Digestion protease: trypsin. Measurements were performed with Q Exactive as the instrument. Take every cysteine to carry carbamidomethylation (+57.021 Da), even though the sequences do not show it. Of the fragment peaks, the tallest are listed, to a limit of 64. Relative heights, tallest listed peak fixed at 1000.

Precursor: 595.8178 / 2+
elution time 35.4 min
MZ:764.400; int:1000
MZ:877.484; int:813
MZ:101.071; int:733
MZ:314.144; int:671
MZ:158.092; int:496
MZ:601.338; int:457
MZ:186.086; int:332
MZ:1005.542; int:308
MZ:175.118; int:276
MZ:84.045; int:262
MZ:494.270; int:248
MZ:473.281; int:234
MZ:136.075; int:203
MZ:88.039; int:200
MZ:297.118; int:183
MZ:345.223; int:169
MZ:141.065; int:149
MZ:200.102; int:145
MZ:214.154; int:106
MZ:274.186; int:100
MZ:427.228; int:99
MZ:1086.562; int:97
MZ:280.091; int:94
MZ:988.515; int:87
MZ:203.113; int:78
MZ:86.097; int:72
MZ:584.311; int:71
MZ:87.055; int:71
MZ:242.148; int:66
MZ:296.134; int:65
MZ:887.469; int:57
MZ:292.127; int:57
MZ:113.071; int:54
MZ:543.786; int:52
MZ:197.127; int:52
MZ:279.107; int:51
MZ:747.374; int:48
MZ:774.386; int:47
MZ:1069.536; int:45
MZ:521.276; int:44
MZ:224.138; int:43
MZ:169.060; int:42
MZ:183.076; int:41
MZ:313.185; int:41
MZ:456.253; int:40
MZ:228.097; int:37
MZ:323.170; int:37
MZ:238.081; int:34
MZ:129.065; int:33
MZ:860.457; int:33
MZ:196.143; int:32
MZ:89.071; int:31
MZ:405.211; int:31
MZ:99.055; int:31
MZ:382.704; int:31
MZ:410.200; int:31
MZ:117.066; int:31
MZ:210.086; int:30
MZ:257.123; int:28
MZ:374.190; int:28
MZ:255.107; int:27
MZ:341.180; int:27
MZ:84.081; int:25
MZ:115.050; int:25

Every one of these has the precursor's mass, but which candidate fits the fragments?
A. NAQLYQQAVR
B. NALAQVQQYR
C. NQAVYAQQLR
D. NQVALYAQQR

Answer: A
The b and y ions that match come to 12 for A, 3 for B, 3 for C and 1 for D.

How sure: 0.99
Fragment assignments: 175.118 y(1) | 274.186 y(2) | 345.223 y(3) | 473.281 y(4) | 601.338 y(5) | 764.400 y(6) | 382.704 y(6) 2+ | 877.484 y(7) | 1005.542 y(8) | 186.086 b(2) | 314.144 b(3) | 427.228 b(4) | 456.253 y(4)-NH3 | 584.311 y(5)-NH3 | 747.374 y(6)-NH3 | 374.190 y(6)-NH3 2+ | 860.457 y(7)-NH3 | 988.515 y(8)-NH3 | 169.060 b(2)-NH3 | 296.134 b(3)-H2O | 297.118 b(3)-NH3 | 410.200 b(4)-NH3 | 87.055 a(1) | 158.092 a(2) | 200.102 internal AQ | 214.154 internal QL-CO | 242.148 internal QL | 257.123 internal QQ | 292.127 internal YQ | 313.185 internal AQL | 405.211 internal QLY | 84.045 Imm-Q-NH3 | 86.097 Imm-L/I | 101.071 Imm-Q | 136.075 Imm-Y